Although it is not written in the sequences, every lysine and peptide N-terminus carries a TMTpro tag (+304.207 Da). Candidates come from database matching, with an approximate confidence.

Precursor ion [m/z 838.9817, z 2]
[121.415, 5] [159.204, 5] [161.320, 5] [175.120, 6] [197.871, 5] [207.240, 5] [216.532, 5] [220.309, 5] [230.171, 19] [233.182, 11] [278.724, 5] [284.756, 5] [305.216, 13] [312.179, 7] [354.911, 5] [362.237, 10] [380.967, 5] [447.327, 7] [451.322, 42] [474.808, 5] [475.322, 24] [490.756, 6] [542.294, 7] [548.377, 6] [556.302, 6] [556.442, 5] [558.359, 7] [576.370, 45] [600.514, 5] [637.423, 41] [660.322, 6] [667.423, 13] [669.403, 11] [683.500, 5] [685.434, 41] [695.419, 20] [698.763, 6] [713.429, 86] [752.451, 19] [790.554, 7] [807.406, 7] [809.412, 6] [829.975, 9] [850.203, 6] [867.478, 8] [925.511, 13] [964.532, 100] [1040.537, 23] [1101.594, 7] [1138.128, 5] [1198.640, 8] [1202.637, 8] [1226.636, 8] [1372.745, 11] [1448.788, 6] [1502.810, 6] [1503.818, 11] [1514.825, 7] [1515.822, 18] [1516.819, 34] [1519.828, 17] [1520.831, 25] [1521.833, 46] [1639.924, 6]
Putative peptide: GLTHPDDSVK
Reliability: near certain
Calculated monoisotopic mass: 1675.9390 Da
Error: +5.9 ppm
Share of listed intensity explained: 59%
Protein's organism: Mus musculus
Precursor neutral mass: 1675.949 Da
Labelled peaks:
[121.415, 5][n/a] [159.204, 5][n/a] [161.320, 5][n/a] [175.120, 6][n/a] [197.871, 5][n/a] [207.240, 5][n/a] [216.532, 5][n/a] [220.309, 5][n/a] [230.171, 19][n/a] [233.182, 11][n/a] [278.724, 5][n/a] [284.756, 5][n/a] [305.216, 13][intact tag] [312.179, 7][n/a] [354.911, 5][n/a] [362.237, 10][b1] [380.967, 5][n/a] [447.327, 7][a2] [451.322, 42][y1] [474.808, 5][n/a] [475.322, 24][b2] [490.756, 6][n/a] [542.294, 7][y7-18(2+)] [548.377, 6][a3] [556.302, 6][n/a] [556.442, 5][n/a] [558.359, 7][b3-18] [576.370, 45][b3] [600.514, 5][n/a] [637.423, 41][y3] [660.322, 6][n/a] [667.423, 13][n/a] [669.403, 11][n/a] [683.500, 5][n/a] [685.434, 41][a4] [695.419, 20][b4-18] [698.763, 6][n/a] [713.429, 86][b4] [752.451, 19][y4] [790.554, 7][n/a] [807.406, 7][n/a] [809.412, 6][n/a] [829.975, 9][p-18(2+)] [850.203, 6][n/a] [867.478, 8][y5] [925.511, 13][b6] [964.532, 100][y6] [1040.537, 23][b7] [1101.594, 7][y7] [1138.128, 5][n/a] [1198.640, 8][a9] [1202.637, 8][y8] [1226.636, 8][b9] [1372.745, 11][n/a] [1448.788, 6][n/a] [1502.810, 6][n/a] [1503.818, 11][n/a] [1514.825, 7][n/a] [1515.822, 18][n/a] [1516.819, 34][n/a] [1519.828, 17][n/a] [1520.831, 25][n/a] [1521.833, 46][n/a] [1639.924, 6][n/a]

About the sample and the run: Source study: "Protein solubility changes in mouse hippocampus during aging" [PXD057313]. Taxonomy: Mus musculus. Protease used: trypsin. Instrument: Orbitrap Exploris 480, HCD.